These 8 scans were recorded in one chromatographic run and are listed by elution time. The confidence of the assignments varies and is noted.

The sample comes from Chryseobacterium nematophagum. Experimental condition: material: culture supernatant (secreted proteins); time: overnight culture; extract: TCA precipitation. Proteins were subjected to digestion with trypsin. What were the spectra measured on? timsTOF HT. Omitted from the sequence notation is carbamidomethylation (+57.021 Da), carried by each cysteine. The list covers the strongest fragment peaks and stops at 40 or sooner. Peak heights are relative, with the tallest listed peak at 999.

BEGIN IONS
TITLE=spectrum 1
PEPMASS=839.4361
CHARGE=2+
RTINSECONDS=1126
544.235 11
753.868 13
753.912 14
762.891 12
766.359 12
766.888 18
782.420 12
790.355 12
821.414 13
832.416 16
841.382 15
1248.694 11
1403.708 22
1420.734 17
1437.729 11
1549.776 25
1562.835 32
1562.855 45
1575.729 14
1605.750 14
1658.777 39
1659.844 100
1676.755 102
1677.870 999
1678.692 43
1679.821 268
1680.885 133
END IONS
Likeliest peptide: N(deam)GKENTTTVTLKDQK
Estimated probability: 0.40
Runners-up: NGKEN(deam)TTTVTLKDQK (0.10)
Measured neutral mass: 1676.858 Da
Peak identities, assuming the first:
1248.694: y11
1562.835: y14
544.235: b5
1403.708: b13
1677.870: precursor

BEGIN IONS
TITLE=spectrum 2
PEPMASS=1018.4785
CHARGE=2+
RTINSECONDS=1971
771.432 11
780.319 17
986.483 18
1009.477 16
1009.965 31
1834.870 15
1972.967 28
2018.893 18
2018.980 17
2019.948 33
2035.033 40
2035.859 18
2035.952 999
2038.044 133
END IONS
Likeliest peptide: EAELSKLNEEINQM(ox)Q(deam)DK
Estimated probability: 0.20
Runners-up: EAELSKLNEEINQ(deam)M(ox)QDK (0.20); EAELSKLNEEIN(deam)QM(ox)QDK (0.15)
Measured neutral mass: 2034.942 Da
Peak identities, assuming the first:
780.319: y6
771.432: b7
986.483: precursor-CH4SO^2
1009.477: precursor-H2O^2
1009.965: precursor-NH3^2
2035.952: precursor

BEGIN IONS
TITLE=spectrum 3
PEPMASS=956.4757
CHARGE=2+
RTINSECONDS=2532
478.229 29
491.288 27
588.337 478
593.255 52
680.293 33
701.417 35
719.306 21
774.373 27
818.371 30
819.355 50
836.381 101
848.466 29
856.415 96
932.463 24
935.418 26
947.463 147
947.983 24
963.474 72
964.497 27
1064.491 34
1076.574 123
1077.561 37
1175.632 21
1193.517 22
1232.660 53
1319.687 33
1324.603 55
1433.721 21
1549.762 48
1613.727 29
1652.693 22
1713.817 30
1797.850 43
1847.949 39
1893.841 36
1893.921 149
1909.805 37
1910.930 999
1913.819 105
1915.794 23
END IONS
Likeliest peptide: ISYNN(deam)SGVLDM(ox)IPGSTVK
Estimated probability: 0.75
Runners-up: ISYN(deam)NSGVLDM(ox)IPGSTVK (0.25)
Measured neutral mass: 1910.937 Da
Peak identities, assuming the first:
491.288: y5
588.337: y6
701.417: y7
848.466: y8
963.474: y9
1076.574: y10
1175.632: y11
1232.660: y12
1319.687: y13
856.415: y16^2
478.229: b4
593.255: b5
680.293: b6
836.381: b8
1064.491: b10
1324.603: b12
719.306: b7-H2O
818.371: b8-H2O
819.355: b8-NH3
1193.517: b11-H2O
947.463: precursor-H2O^2

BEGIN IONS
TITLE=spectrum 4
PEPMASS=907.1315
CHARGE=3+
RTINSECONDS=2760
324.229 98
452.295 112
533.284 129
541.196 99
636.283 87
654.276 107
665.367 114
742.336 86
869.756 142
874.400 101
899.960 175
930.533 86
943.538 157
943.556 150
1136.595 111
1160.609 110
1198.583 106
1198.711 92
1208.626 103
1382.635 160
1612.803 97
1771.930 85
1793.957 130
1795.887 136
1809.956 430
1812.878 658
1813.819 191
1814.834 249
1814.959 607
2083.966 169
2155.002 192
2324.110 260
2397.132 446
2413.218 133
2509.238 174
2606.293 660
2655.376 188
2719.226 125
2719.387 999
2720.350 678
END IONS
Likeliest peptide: IPIAGIAGDQQ(deam)AALFGQM(ox)CTKPGMVK
Estimated probability: 0.35
Runners-up: IPIAGIAGDQ(deam)QAALFGQM(ox)CTKPGMVK (0.35); IPIAGIAGDQQ(deam)AALFGQMCTKPGM(ox)VK (0.10)
Measured neutral mass: 2718.373 Da
Peak identities, assuming the first:
2083.966: y19
2155.002: y20
1198.583: y23^2
2509.238: y24
2606.293: y25
324.229: b3
452.295: b5
1136.595: b12
1382.635: y12-NH3
2719.387: precursor

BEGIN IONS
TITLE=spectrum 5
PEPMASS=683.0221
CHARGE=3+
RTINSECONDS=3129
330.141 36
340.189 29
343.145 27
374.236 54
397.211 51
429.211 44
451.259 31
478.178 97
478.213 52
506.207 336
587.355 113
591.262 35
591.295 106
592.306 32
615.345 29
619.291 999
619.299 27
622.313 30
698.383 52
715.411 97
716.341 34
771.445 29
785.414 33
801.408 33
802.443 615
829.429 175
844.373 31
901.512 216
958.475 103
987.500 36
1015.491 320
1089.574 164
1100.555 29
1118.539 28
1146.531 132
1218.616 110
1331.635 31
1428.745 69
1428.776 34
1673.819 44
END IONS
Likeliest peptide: no confident match
Measured neutral mass: 2046.044 Da

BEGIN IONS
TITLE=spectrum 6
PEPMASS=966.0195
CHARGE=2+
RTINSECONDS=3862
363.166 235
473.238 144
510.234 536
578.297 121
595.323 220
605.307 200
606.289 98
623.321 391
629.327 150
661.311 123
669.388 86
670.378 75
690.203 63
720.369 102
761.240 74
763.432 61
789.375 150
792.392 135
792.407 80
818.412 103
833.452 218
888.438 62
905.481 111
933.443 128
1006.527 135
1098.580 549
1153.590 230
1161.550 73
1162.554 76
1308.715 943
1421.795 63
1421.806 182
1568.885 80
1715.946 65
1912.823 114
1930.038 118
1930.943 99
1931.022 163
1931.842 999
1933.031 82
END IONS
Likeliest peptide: NTFFLPIPLVQN(deam)GNDLK
Estimated probability: 0.80
Runners-up: NTFFLPIPLVQNGN(deam)DLK (0.15)
Measured neutral mass: 1930.024 Da
Peak identities, assuming the first:
661.311: y6
789.375: y7
888.438: y8
1098.580: y10
1308.715: y12
1421.795: y13
1568.885: y14
1715.946: y15
363.166: b3
510.234: b4
623.321: b5
720.369: b6
833.452: b7
605.307: b5-H2O
606.289: b5-NH3
595.323: a5
1931.022: precursor

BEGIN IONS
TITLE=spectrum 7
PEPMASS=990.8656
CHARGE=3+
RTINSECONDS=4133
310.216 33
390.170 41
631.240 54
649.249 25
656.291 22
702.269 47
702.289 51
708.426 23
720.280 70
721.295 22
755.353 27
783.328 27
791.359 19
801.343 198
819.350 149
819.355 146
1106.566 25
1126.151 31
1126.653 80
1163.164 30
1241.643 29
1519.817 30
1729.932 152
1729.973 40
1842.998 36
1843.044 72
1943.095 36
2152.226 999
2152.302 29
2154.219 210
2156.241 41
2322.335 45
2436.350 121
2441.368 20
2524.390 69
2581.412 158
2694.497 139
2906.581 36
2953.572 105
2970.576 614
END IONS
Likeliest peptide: EM(ox)LGSN(deam)AVPIVLPIGAEEDFKGVVDLIK
Estimated probability: 0.90
Chemical formula: C134H220N30O43S
Calculated monoisotopic mass: 2969.5671 Da
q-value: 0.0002
Measured neutral mass: 2969.575 Da
Peak identities:
1729.932: y16
2152.226: y20
1126.151: y21^2
2322.335: y22
2524.390: y24
2581.412: y25
2694.497: y26
390.170: b3
649.249: b6
720.280: b7
819.355: b8
1241.643: b12
631.240: b6-H2O
656.291: b7-CH4SO
755.353: b8-CH4SO
801.343: b8-H2O
791.359: a8
2970.576: precursor
1126.653: y21^2 M+1

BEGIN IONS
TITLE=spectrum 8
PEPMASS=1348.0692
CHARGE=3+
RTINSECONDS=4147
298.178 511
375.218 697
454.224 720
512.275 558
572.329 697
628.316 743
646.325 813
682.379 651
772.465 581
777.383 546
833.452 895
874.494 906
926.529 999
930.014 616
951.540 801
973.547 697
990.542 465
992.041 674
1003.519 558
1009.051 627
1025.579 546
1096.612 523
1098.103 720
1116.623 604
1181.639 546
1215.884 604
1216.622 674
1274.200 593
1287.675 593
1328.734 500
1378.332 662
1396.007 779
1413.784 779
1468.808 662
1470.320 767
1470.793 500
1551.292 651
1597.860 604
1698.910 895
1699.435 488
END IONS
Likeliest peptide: unassigned
Measured neutral mass: 4041.186 Da